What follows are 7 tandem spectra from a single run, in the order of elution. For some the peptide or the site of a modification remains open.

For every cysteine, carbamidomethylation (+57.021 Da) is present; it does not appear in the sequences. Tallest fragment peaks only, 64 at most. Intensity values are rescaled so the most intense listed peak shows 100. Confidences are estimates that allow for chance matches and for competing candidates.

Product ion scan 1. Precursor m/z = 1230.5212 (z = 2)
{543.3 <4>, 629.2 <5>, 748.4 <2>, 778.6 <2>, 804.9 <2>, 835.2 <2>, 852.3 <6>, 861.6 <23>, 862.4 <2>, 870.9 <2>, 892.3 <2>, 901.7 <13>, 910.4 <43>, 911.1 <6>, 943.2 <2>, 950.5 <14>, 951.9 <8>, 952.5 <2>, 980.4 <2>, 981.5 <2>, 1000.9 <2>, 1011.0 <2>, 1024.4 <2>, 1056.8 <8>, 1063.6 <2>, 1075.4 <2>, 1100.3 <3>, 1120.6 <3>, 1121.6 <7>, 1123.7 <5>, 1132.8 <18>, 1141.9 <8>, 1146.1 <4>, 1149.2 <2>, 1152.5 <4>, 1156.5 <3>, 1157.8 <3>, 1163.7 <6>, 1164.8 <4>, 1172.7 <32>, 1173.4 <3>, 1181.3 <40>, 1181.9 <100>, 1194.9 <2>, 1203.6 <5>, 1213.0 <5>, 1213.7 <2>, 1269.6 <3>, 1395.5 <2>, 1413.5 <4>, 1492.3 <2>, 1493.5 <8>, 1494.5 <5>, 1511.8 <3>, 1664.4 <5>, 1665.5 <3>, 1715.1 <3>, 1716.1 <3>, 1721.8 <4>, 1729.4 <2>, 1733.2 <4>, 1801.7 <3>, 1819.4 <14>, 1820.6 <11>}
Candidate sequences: {"SMLQT[Phospho]PPDQNLSGSKS[Phospho]PCPQK": "85%", "SMLQT[Phospho]PPDQNLSGS[Phospho]KSPCPQK": "5%"}
Too few site-determining ions to place the modification firmly.
Ion assignments under the best match:
{543.3 <4> [b(5)-H3PO4], 629.2 <5> [y(5)], 748.4 <2> [?], 778.6 <2> [?], 804.9 <2> [?], 835.2 <2> [?], 852.3 <6> [b(8)-H3PO4], 861.6 <23> [y(15)^2+ or y(16)-H3PO4^2+], 862.4 <2> [?], 870.9 <2> [?], 892.3 <2> [?], 901.7 <13> [y(16)-H2O^2+ or y(16)-NH3^2+], 910.4 <43> [y(16)^2+], 911.1 <6> [?], 943.2 <2> [?], 950.5 <14> [b(8)], 951.9 <8> [y(17)-H3PO4^2+], 952.5 <2> [?], 980.4 <2> [b(9)-H3PO4], 981.5 <2> [b(9)-H3PO4 iso1], 1000.9 <2> [?], 1011.0 <2> [?], 1024.4 <2> [?], 1056.8 <8> [?], 1063.6 <2> [?], 1075.4 <2> [?], 1100.3 <3> [?], 1120.6 <3> [?], 1121.6 <7> [?], 1123.7 <5> [?], 1132.8 <18> [?], 1141.9 <8> [?], 1146.1 <4> [?], 1149.2 <2> [?], 1152.5 <4> [?], 1156.5 <3> [?], 1157.8 <3> [?], 1163.7 <6> [?], 1164.8 <4> [?], 1172.7 <32> [?], 1173.4 <3> [?], 1181.3 <40> [?], 1181.9 <100> [prec-H3PO4^2+], 1194.9 <2> [?], 1203.6 <5> [?], 1213.0 <5> [?], 1213.7 <2> [?], 1269.6 <3> [?], 1395.5 <2> [?], 1413.5 <4> [?], 1492.3 <2> [y(13)-H2O], 1493.5 <8> [y(13)-NH3], 1494.5 <5> [y(13)-NH3 iso1], 1511.8 <3> [?], 1664.4 <5> [b(15)], 1665.5 <3> [b(15) iso1], 1715.1 <3> [?], 1716.1 <3> [?], 1721.8 <4> [y(16)-H3PO4], 1729.4 <2> [?], 1733.2 <4> [?], 1801.7 <3> [y(16)-H2O], 1819.4 <14> [y(16)], 1820.6 <11> [?]}

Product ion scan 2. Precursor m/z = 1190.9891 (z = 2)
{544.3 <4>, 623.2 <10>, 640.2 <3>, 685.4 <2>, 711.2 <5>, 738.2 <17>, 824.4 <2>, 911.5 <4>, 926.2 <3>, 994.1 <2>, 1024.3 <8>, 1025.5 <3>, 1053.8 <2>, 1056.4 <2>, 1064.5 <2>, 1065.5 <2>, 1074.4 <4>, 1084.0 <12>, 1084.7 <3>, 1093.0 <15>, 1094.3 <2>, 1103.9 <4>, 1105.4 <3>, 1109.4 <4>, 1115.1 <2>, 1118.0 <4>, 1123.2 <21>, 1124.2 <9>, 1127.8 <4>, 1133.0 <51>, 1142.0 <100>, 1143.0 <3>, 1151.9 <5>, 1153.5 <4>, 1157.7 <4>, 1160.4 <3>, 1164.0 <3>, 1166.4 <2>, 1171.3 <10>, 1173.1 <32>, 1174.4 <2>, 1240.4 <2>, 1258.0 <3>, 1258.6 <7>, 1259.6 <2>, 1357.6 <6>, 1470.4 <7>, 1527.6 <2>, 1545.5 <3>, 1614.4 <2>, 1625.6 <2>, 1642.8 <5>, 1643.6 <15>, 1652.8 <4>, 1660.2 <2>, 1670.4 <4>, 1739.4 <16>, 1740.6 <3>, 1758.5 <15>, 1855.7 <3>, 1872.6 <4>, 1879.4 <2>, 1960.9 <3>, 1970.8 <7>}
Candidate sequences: {"RSS[Phospho]PDDGNDVSPYSLS[Phospho]PVSNK": "75%", "RS[Phospho]SPDDGNDVSPYSLS[Phospho]PVSNK": "15%", "RSS[Phospho]PDDGNDVSPYSLSPVS[Phospho]NK": "5%"}
Too few site-determining ions to place the modification firmly.
Ion assignments under the best match:
{544.3 <4> [y(5)], 623.2 <10> [b(5)], 640.2 <3> [b(6)-H3PO4], 685.4 <2> [?], 711.2 <5> [y(6)], 738.2 <17> [b(6)], 824.4 <2> [y(7)], 911.5 <4> [y(8)], 926.2 <3> [b(9)-H3PO4], 994.1 <2> [?], 1024.3 <8> [b(9)], 1025.5 <3> [?], 1053.8 <2> [?], 1056.4 <2> [y(9)-H2O], 1064.5 <2> [?], 1065.5 <2> [?], 1074.4 <4> [y(9)], 1084.0 <12> [?], 1084.7 <3> [?], 1093.0 <15> [?], 1094.3 <2> [?], 1103.9 <4> [?], 1105.4 <3> [b(10)-H2O], 1109.4 <4> [?], 1115.1 <2> [?], 1118.0 <4> [?], 1123.2 <21> [b(10)], 1124.2 <9> [b(10) iso1], 1127.8 <4> [?], 1133.0 <51> [?], 1142.0 <100> [prec-H3PO4^2+], 1143.0 <3> [?], 1151.9 <5> [?], 1153.5 <4> [y(10)-H2O], 1157.7 <4> [?], 1160.4 <3> [y(11)-H3PO4], 1164.0 <3> [?], 1166.4 <2> [?], 1171.3 <10> [y(10)], 1173.1 <32> [?], 1174.4 <2> [?], 1240.4 <2> [y(11)-H2O], 1258.0 <3> [?], 1258.6 <7> [y(11)], 1259.6 <2> [?], 1357.6 <6> [y(12)], 1470.4 <7> [b(13)], 1527.6 <2> [?], 1545.5 <3> [y(15)-H3PO4], 1614.4 <2> [?], 1625.6 <2> [y(15)-H2O], 1642.8 <5> [?], 1643.6 <15> [y(15)], 1652.8 <4> [?], 1660.2 <2> [?], 1670.4 <4> [b(15)], 1739.4 <16> [b(16)-H3PO4], 1740.6 <3> [?], 1758.5 <15> [y(16)], 1855.7 <3> [y(17)-H2O], 1872.6 <4> [y(18)-H3PO4], 1879.4 <2> [?], 1960.9 <3> [?], 1970.8 <7> [y(18)]}

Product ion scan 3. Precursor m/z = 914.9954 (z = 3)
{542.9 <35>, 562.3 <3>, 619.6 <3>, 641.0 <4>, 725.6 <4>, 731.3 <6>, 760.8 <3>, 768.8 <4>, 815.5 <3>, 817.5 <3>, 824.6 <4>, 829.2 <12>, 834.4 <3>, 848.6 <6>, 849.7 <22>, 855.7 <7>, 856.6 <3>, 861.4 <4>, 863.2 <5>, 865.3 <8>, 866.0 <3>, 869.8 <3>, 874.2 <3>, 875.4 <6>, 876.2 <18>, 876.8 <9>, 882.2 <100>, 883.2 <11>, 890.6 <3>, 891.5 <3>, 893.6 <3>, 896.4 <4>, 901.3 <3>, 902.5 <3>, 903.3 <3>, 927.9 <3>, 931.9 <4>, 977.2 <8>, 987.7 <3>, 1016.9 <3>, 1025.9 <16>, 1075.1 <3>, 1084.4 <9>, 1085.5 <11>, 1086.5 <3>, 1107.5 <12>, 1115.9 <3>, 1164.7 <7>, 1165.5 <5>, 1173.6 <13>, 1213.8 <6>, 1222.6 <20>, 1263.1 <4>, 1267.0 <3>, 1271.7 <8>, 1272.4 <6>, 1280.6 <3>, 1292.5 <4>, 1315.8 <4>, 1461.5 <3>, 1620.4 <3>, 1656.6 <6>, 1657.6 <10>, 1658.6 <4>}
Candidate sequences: {"ISVDDYGMDLNS[Phospho]DDSTDDES[Phospho]HPR": "40%", "ISVDDYGMDLNS[Phospho]DDS[Phospho]TDDESHPR": "35%", "ISVDDYGMDLNS[Phospho]DDST[Phospho]DDESHPR": "20%"}
Too few site-determining ions to place the modification firmly.
Ion assignments under the best match:
{542.9 <35> [?], 562.3 <3> [y(9)^2+], 619.6 <3> [?], 641.0 <4> [?], 725.6 <4> [?], 731.3 <6> [?], 760.8 <3> [y(12)^2+], 768.8 <4> [y(13)-H3PO4^2+], 815.5 <3> [?], 817.5 <3> [?], 824.6 <4> [?], 829.2 <12> [?], 834.4 <3> [?], 848.6 <6> [?], 849.7 <22> [?], 855.7 <7> [?], 856.6 <3> [?], 861.4 <4> [?], 863.2 <5> [?], 865.3 <8> [y(14)-H2O^2+], 866.0 <3> [?], 869.8 <3> [?], 874.2 <3> [?], 875.4 <6> [?], 876.2 <18> [?], 876.8 <9> [?], 882.2 <100> [prec-H3PO4^3+], 883.2 <11> [?], 890.6 <3> [?], 891.5 <3> [?], 893.6 <3> [?], 896.4 <4> [?], 901.3 <3> [?], 902.5 <3> [?], 903.3 <3> [?], 927.9 <3> [?], 931.9 <4> [y(15)^2+], 977.2 <8> [y(17)-H3PO4^2+], 987.7 <3> [?], 1016.9 <3> [?], 1025.9 <16> [y(17)^2+], 1075.1 <3> [?], 1084.4 <9> [b(19)^2+], 1085.5 <11> [?], 1086.5 <3> [?], 1107.5 <12> [y(18)^2+], 1115.9 <3> [y(19)-H3PO4^2+], 1164.7 <7> [?], 1165.5 <5> [?], 1173.6 <13> [y(20)-H3PO4^2+], 1213.8 <6> [?], 1222.6 <20> [y(20)^2+], 1263.1 <4> [?], 1267.0 <3> [?], 1271.7 <8> [y(21)^2+], 1272.4 <6> [?], 1280.6 <3> [?], 1292.5 <4> [b(12)-H3PO4], 1315.8 <4> [?], 1461.5 <3> [?], 1620.4 <3> [?], 1656.6 <6> [?], 1657.6 <10> [?], 1658.6 <4> [?]}

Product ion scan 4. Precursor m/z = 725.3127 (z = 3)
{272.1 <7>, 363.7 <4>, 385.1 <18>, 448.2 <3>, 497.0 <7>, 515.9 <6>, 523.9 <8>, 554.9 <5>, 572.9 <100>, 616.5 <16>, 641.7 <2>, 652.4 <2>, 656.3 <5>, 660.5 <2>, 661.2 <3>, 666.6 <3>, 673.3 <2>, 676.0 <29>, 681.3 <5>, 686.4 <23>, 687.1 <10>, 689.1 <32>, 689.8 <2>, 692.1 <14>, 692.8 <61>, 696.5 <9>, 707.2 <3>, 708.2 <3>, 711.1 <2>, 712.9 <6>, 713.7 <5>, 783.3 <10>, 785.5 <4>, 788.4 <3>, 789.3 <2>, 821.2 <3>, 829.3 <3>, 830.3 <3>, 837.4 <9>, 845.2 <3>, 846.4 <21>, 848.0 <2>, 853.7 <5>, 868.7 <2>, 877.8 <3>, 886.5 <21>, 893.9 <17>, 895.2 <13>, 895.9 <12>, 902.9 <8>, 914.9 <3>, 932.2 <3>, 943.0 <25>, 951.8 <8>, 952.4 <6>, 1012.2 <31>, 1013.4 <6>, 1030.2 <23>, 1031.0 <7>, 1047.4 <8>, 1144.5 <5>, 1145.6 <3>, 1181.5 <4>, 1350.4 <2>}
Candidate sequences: {"RSS[Phospho]DSGLCSPPGS[Phospho]PLMLPR": "35%", "RSSDS[Phospho]GLCSPPGS[Phospho]PLMLPR": "30%", "RS[Phospho]SDSGLCSPPGS[Phospho]PLMLPR": "30%"}
Too few site-determining ions to place the modification firmly.
Ion assignments under the best match:
{272.1 <7> [y(2)], 363.7 <4> [y(6)^2+], 385.1 <18> [y(3)], 448.2 <3> [?], 497.0 <7> [?], 515.9 <6> [?], 523.9 <8> [?], 554.9 <5> [?], 572.9 <100> [y(10)^2+], 616.5 <16> [y(11)^2+], 641.7 <2> [?], 652.4 <2> [?], 656.3 <5> [?], 660.5 <2> [?], 661.2 <3> [?], 666.6 <3> [?], 673.3 <2> [?], 676.0 <29> [b(13)-H3PO4^2+], 681.3 <5> [?], 686.4 <23> [?], 687.1 <10> [y(12)-H2O^2+], 689.1 <32> [?], 689.8 <2> [?], 692.1 <14> [?], 692.8 <61> [prec-H3PO4^3+], 696.5 <9> [y(12)^2+], 707.2 <3> [?], 708.2 <3> [?], 711.1 <2> [?], 712.9 <6> [?], 713.7 <5> [?], 783.3 <10> [b(7)], 785.5 <4> [?], 788.4 <3> [?], 789.3 <2> [?], 821.2 <3> [?], 829.3 <3> [?], 830.3 <3> [?], 837.4 <9> [?], 845.2 <3> [b(8)-H3PO4], 846.4 <21> [b(16)-H3PO4^2+], 848.0 <2> [?], 853.7 <5> [?], 868.7 <2> [?], 877.8 <3> [?], 886.5 <21> [b(16)-H2O^2+ or b(16)-NH3^2+], 893.9 <17> [?], 895.2 <13> [b(16)^2+], 895.9 <12> [?], 902.9 <8> [b(17)-H3PO4^2+], 914.9 <3> [?], 932.2 <3> [?], 943.0 <25> [b(17)-H2O^2+], 951.8 <8> [?], 952.4 <6> [?], 1012.2 <31> [b(9)-H2O], 1013.4 <6> [b(9)-H2O iso1], 1030.2 <23> [b(9)], 1031.0 <7> [b(9) iso1], 1047.4 <8> [y(9)], 1144.5 <5> [y(10)], 1145.6 <3> [y(10) iso1], 1181.5 <4> [?], 1350.4 <2> [b(13)-H3PO4]}

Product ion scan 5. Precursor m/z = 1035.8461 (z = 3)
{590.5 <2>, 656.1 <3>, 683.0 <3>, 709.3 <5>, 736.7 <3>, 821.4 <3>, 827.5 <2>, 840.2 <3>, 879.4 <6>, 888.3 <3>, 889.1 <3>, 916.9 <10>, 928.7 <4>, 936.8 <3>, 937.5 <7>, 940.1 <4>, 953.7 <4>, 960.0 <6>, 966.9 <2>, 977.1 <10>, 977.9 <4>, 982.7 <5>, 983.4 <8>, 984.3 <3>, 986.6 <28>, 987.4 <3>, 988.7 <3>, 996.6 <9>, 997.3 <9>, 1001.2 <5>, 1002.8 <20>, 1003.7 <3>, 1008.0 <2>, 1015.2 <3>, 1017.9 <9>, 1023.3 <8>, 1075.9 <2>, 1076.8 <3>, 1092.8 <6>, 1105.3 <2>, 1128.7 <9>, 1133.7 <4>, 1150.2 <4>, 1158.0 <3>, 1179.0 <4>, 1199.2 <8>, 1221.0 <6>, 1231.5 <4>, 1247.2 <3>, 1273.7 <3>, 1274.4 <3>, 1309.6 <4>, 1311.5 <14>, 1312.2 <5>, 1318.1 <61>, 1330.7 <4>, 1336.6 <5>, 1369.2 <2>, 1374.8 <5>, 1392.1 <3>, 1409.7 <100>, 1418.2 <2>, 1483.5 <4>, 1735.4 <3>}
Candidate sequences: {"DEILPTT[Phospho]PISEQKGGKPEPPAMPQPVPTA": "60%", "DEILPT[Phospho]TPISEQKGGKPEPPAMPQPVPTA": "35%"}
Too few site-determining ions to place the modification firmly.
Ion assignments under the best match:
{590.5 <2> [?], 656.1 <3> [?], 683.0 <3> [?], 709.3 <5> [y(7)], 736.7 <3> [?], 821.4 <3> [?], 827.5 <2> [?], 840.2 <3> [?], 879.4 <6> [?], 888.3 <3> [?], 889.1 <3> [?], 916.9 <10> [y(26)^3+], 928.7 <4> [?], 936.8 <3> [?], 937.5 <7> [?], 940.1 <4> [?], 953.7 <4> [?], 960.0 <6> [?], 966.9 <2> [?], 977.1 <10> [?], 977.9 <4> [?], 982.7 <5> [?], 983.4 <8> [?], 984.3 <3> [?], 986.6 <28> [?], 987.4 <3> [?], 988.7 <3> [?], 996.6 <9> [?], 997.3 <9> [?], 1001.2 <5> [?], 1002.8 <20> [?], 1003.7 <3> [?], 1008.0 <2> [?], 1015.2 <3> [?], 1017.9 <9> [?], 1023.3 <8> [y(20)^2+], 1075.9 <2> [?], 1076.8 <3> [?], 1092.8 <6> [?], 1105.3 <2> [?], 1128.7 <9> [y(22)^2+], 1133.7 <4> [b(21)^2+], 1150.2 <4> [b(22)-H3PO4^2+], 1158.0 <3> [?], 1179.0 <4> [?], 1199.2 <8> [b(22)^2+], 1221.0 <6> [?], 1231.5 <4> [?], 1247.2 <3> [?], 1273.7 <3> [?], 1274.4 <3> [?], 1309.6 <4> [?], 1311.5 <14> [b(25)-H3PO4^2+ or b(24)^2+], 1312.2 <5> [?], 1318.1 <61> [y(25)^2+], 1330.7 <4> [?], 1336.6 <5> [?], 1369.2 <2> [?], 1374.8 <5> [y(26)^2+], 1392.1 <3> [?], 1409.7 <100> [b(26)^2+], 1418.2 <2> [?], 1483.5 <4> [?], 1735.4 <3> [?]}

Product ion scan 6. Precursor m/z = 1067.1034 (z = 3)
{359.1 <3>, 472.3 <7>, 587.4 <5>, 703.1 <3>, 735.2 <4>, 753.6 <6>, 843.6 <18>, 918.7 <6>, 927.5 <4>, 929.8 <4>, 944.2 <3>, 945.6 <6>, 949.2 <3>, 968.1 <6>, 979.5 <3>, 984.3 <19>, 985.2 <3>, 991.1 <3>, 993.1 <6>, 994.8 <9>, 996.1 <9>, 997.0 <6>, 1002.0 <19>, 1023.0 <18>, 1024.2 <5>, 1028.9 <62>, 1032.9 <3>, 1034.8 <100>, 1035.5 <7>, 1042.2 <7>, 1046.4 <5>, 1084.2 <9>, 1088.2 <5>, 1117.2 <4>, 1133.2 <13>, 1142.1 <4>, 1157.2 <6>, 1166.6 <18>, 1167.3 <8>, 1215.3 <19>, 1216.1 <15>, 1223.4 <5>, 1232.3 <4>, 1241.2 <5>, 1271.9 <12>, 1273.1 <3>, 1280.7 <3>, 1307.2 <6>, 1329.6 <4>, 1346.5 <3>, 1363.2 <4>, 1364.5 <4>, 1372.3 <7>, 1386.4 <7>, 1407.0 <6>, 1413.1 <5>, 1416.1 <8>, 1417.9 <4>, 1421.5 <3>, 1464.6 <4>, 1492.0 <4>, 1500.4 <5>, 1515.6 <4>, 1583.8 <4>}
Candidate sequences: {"LSLNNDIFEADS[Phospho]DSDQQS[Phospho]DTKEDISPR": "40%", "LSLNNDIFEADS[Phospho]DS[Phospho]DQQSDTKEDISPR": "35%", "LSLNNDIFEADS[Phospho]DSDQQSDT[Phospho]KEDISPR": "10%", "LSLNNDIFEADSDS[Phospho]DQQS[Phospho]DTKEDISPR": "10%"}
Too few site-determining ions to place the modification firmly.
Ion assignments under the best match:
{359.1 <3> [y(3)], 472.3 <7> [y(4)], 587.4 <5> [y(5)], 703.1 <3> [?], 735.2 <4> [?], 753.6 <6> [?], 843.6 <18> [y(14)^2+], 918.7 <6> [?], 927.5 <4> [y(8)-H2O], 929.8 <4> [?], 944.2 <3> [?], 945.6 <6> [y(8)], 949.2 <3> [?], 968.1 <6> [?], 979.5 <3> [?], 984.3 <19> [y(16)^2+], 985.2 <3> [?], 991.1 <3> [?], 993.1 <6> [y(17)-H3PO4^2+], 994.8 <9> [y(25)-H2O^3+ or y(25)-NH3^3+], 996.1 <9> [?], 997.0 <6> [?], 1002.0 <19> [?], 1023.0 <18> [?], 1024.2 <5> [?], 1028.9 <62> [?], 1032.9 <3> [?], 1034.8 <100> [prec-H3PO4^3+], 1035.5 <7> [?], 1042.2 <7> [?], 1046.4 <5> [b(9)], 1084.2 <9> [?], 1088.2 <5> [?], 1117.2 <4> [?], 1133.2 <13> [y(19)-H2O^2+], 1142.1 <4> [y(19)^2+], 1157.2 <6> [?], 1166.6 <18> [y(20)-H3PO4^2+], 1167.3 <8> [?], 1215.3 <19> [y(20)^2+], 1216.1 <15> [?], 1223.4 <5> [?], 1232.3 <4> [?], 1241.2 <5> [?], 1271.9 <12> [y(21)^2+], 1273.1 <3> [?], 1280.7 <3> [y(22)-H3PO4^2+], 1307.2 <6> [b(22)^2+], 1329.6 <4> [y(22)^2+], 1346.5 <3> [?], 1363.2 <4> [?], 1364.5 <4> [b(23)^2+], 1372.3 <7> [b(24)-H3PO4^2+], 1386.4 <7> [y(23)^2+], 1407.0 <6> [?], 1413.1 <5> [?], 1416.1 <8> [?], 1417.9 <4> [?], 1421.5 <3> [?], 1464.6 <4> [?], 1492.0 <4> [?], 1500.4 <5> [?], 1515.6 <4> [?], 1583.8 <4> [?]}

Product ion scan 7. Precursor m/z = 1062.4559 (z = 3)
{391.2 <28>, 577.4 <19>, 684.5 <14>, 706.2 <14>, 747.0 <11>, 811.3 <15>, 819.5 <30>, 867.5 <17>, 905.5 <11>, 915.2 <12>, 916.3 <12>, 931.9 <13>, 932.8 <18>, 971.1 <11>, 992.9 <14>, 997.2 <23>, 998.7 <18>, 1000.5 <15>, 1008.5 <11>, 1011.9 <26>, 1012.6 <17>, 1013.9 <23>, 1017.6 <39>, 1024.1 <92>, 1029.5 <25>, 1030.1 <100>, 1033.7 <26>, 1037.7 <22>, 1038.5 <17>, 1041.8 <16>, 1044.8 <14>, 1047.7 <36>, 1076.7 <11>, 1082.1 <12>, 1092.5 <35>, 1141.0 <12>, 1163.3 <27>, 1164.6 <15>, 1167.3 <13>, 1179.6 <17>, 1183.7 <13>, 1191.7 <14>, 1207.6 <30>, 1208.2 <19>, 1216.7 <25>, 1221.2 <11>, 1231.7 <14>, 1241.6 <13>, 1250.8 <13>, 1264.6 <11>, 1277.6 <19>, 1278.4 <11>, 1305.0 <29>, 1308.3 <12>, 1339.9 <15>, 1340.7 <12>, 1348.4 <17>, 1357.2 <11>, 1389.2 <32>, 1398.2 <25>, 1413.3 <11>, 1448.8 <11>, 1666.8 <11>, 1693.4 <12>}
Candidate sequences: {"ASSDLSIAS[Phospho]S[Phospho]EEDKLSQNACILESVSER": "15%", "AS[Phospho]SDLS[Phospho]IASSEEDKLSQNACILESVSER": "10%", "ASS[Phospho]DLS[Phospho]IASSEEDKLSQNACILESVSER": "10%", "ASSDLSIAS[Phospho]SEEDKLS[Phospho]QNACILESVSER": "10%", "none of these": "55%"}
Too few site-determining ions to place the modification firmly.
Ion assignments under the best match:
{391.2 <28> [y(3)], 577.4 <19> [y(5)], 684.5 <14> [?], 706.2 <14> [y(6)], 747.0 <11> [y(13)^2+], 811.3 <15> [?], 819.5 <30> [y(7)], 867.5 <17> [y(15)^2+], 905.5 <11> [?], 915.2 <12> [?], 916.3 <12> [?], 931.9 <13> [?], 932.8 <18> [?], 971.1 <11> [?], 992.9 <14> [?], 997.2 <23> [?], 998.7 <18> [b(19)-H3PO4^2+], 1000.5 <15> [?], 1008.5 <11> [?], 1011.9 <26> [b(18)^2+], 1012.6 <17> [?], 1013.9 <23> [?], 1017.6 <39> [?], 1024.1 <92> [?], 1029.5 <25> [?], 1030.1 <100> [prec-H3PO4^3+], 1033.7 <26> [?], 1037.7 <22> [?], 1038.5 <17> [?], 1041.8 <16> [?], 1044.8 <14> [?], 1047.7 <36> [b(19)^2+], 1076.7 <11> [?], 1082.1 <12> [?], 1092.5 <35> [y(9)], 1141.0 <12> [?], 1163.3 <27> [?], 1164.6 <15> [?], 1167.3 <13> [?], 1179.6 <17> [?], 1183.7 <13> [?], 1191.7 <14> [b(22)-H3PO4^2+], 1207.6 <30> [y(21)-H3PO4^2+], 1208.2 <19> [?], 1216.7 <25> [?], 1221.2 <11> [y(20)^2+], 1231.7 <14> [b(22)-H2O^2+], 1241.6 <13> [?], 1250.8 <13> [?], 1264.6 <11> [?], 1277.6 <19> [y(11)], 1278.4 <11> [y(11) iso1], 1305.0 <29> [b(23)^2+], 1308.3 <12> [?], 1339.9 <15> [?], 1340.7 <12> [?], 1348.4 <17> [?], 1357.2 <11> [?], 1389.2 <32> [b(25)-H2O^2+], 1398.2 <25> [b(25)^2+], 1413.3 <11> [y(24)^2+], 1448.8 <11> [?], 1666.8 <11> [?], 1693.4 <12> [?]}

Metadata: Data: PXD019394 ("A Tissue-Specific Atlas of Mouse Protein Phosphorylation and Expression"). Biological source: Mus musculus. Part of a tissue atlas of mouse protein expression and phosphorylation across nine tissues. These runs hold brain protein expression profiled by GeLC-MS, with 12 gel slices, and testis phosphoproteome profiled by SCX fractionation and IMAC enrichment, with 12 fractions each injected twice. The sample: run type: fraction series; material: testis; extract: phosphopeptides, SCX-IMAC enrichment; fraction: 5. Proteolysis: trypsin. MS/MS on LTQ Orbitrap, fragmentation by CID. Expect fragment mass errors of up to 0.5 m/z.